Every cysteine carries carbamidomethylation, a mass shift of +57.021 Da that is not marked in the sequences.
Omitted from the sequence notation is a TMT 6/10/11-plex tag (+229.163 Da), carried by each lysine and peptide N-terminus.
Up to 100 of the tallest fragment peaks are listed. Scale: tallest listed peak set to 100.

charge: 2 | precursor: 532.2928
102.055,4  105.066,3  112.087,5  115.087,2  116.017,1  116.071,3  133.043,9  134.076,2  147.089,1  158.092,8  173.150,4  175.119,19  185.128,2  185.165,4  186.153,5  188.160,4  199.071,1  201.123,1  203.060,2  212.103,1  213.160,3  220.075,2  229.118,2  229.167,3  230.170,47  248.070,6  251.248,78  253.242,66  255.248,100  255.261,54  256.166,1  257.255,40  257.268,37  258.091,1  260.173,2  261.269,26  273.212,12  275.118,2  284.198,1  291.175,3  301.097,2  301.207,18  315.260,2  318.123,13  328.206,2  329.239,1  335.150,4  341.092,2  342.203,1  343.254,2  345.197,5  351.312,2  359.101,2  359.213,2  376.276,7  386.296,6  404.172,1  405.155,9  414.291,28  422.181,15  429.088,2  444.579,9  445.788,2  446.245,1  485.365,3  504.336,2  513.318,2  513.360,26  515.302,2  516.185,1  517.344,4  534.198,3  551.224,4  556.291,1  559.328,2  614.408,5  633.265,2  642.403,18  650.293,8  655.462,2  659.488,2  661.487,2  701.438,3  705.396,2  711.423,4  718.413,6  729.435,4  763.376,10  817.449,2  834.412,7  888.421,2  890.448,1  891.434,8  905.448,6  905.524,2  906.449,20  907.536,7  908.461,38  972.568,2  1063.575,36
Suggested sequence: ALVESCR (99%)
Modified residues: only the fixed ones; Molecular formula: C41[13C]4H79N12[15N]O14S; Explained intensity: 34%; Bonds covered: 6 of 6; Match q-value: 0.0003; Residues the ladder does not order: none
Fragment matches: {"102.055": "immonium E", "112.087": "immonium R-NH3", "133.043": "immonium C(cam)", "158.092": "y1-NH3", "175.119": "y1", "230.170": "whole tag", "273.212": "a1", "301.207": "b1", "318.123": "y2-NH3", "335.150": "y2", "342.203": "int(LVE)", "386.296": "a2", "404.172": "y3-H2O", "405.155": "y3-NH3", "414.291": "b2", "422.181": "y3", "485.365": "a3", "513.360": "b3", "534.198": "y4-NH3", "551.224": "y4", "614.408": "a4", "633.265": "y5-NH3", "642.403": "b4", "650.293": "y5", "701.438": "a5", "711.423": "b5-H2O", "729.435": "b5", "763.376": "y6", "1063.575": "precursor"}

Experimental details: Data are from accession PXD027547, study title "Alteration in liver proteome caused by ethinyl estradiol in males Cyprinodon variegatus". Source species: Cyprinodon variegatus. Sample details: run type: fraction series; material: liver; sex: male; TMT mix: 5 ethinyl estradiol 100 ng/L pools and 5 solvent control (DMSO) pools; time: 7 days exposure. Proteins were cut into peptides with trypsin. Measurements were performed with LTQ Orbitrap Elite as the instrument.